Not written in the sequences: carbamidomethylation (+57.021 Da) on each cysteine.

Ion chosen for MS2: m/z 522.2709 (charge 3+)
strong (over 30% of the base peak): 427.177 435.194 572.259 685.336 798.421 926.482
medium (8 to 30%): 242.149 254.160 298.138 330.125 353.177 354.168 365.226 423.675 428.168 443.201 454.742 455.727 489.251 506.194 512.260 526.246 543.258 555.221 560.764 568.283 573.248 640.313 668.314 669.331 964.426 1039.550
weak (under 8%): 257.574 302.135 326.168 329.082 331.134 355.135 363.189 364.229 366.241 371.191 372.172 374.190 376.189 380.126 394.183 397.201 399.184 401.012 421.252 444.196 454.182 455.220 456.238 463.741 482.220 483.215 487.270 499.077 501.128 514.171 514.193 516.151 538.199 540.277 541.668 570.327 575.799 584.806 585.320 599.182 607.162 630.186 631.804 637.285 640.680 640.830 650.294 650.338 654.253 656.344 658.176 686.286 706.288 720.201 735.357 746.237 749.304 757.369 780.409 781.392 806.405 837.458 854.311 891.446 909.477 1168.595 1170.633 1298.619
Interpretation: VPAEEIQIIHMER
Confidence in the match: 0.99
Molecular formula: C68H113N19O21S
Precursor error: -10.9 ppm
Neutral mass: 1563.791 Da
Order taken from the database: P2-E4, M11-R13
Peak annotations: 572.259 [y4]; 685.336 [y5]; 798.421 [y6]; 427.177 [int PAEE]; 926.482 [y7]; 435.194 [y3]; 668.314 [y5-NH3]; 353.177 [int EIQ-H2O]; 489.251 [y12^3]; 640.313 [y10-H2O^2]; 330.125 [int AEE]; 555.221 [y4-NH3]; 526.246 [b5]; 1039.550 [y8]; 298.138 [int PAE]; 454.742 [y7-H2O^2]; 371.191 [int EIQ]; 575.799 [y9-H2O^2]; 640.830 [y10-NH3^2]; 372.172 [int EEI]; 463.741 [y7^2]; 1168.595 [y9]; 584.806 [y9^2]; 397.201 [b4]; 364.229 [int IIH]; 780.409 [y6-H2O]; 781.392 [y6-NH3]

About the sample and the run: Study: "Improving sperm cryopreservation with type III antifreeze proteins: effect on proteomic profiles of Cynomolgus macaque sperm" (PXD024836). Experimental condition: organism: Macaca fascicularis; material: sperm. enzyme=trypsin. Mass spectrometer used: timsTOF Pro.